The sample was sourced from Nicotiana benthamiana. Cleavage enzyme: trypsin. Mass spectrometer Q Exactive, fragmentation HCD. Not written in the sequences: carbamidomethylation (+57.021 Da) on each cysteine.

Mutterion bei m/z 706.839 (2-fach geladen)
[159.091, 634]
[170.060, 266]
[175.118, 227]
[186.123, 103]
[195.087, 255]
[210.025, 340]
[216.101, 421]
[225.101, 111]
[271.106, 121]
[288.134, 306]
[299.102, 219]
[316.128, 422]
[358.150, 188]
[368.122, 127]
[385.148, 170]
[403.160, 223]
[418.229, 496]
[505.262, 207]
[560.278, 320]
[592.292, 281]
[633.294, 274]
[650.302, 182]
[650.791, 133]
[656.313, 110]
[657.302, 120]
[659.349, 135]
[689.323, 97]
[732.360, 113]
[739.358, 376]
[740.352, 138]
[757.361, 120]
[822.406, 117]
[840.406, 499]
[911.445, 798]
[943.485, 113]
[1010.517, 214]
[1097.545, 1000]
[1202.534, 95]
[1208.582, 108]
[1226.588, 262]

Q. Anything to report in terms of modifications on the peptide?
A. No.

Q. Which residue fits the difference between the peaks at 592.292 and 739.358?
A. Peak-to-peak difference 147.066; matches phenylalanine (F), residue mass 147.068.

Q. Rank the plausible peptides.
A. WESVATFSSPSSK
Chance of being right: 99%

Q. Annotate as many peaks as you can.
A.
- 159.091: W immonium
- 288.134: a(2)
- 316.128: b(2)
- 385.148: b(3)-H2O
- 403.160: b(3)
- 418.229: y(4)
- 505.262: y(5)
- 592.292: y(6)
- 739.358: y(7)
- 840.406: y(8)
- 911.445: y(9)
- 1010.517: y(10)
- 1097.545: y(11)
- 1208.582: y(12)-H2O
- 1226.588: y(12)

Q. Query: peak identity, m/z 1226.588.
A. Peak m/z 1226.588 -> y(12): the last 12 residues (ESVATFSSPSSK), charge 1+.

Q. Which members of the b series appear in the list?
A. b2 and b3.

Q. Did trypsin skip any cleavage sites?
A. No site was missed.

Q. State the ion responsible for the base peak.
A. m/z: 1097.545 | Ion: y(11) | Description: the last 11 residues (SVATFSSPSSK), charge 1+